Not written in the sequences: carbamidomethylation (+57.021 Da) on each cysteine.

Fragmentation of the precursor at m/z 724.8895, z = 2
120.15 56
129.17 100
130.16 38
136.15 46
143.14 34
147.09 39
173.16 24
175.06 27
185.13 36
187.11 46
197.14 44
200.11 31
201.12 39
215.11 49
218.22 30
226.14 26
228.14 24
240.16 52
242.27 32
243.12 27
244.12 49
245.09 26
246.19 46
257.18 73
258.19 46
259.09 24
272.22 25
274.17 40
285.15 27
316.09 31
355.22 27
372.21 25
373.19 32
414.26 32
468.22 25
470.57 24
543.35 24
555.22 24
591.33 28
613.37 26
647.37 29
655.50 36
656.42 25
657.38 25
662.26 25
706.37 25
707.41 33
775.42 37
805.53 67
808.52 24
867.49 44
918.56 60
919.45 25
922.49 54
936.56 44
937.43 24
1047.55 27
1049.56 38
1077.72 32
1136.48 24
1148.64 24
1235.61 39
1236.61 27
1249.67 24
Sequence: KASILEGLADEFR
Certainty: 90%
Mods: none; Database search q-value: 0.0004; Measured neutral mass: 1447.764 Da; Order not shown by the fragments: K1-A2, S3-I4, E6-F12
Fragment assignments: imm(F) (120.15), y1+ (175.06), b2+ (200.11), a4+ (372.21), y8+ (936.56), y8+ M+1 (937.43), y9+ (1049.56), y11+ (1249.67)

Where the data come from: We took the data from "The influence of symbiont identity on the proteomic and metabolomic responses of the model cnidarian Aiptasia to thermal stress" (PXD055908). Taxonomy: Exaiptasia diaphana. Proteins were proteolysed with trypsin. Instrument: Orbitrap Fusion Lumos; fragmentation: HCD. Fragments were measured at unit resolution, so match them within 0.5 m/z.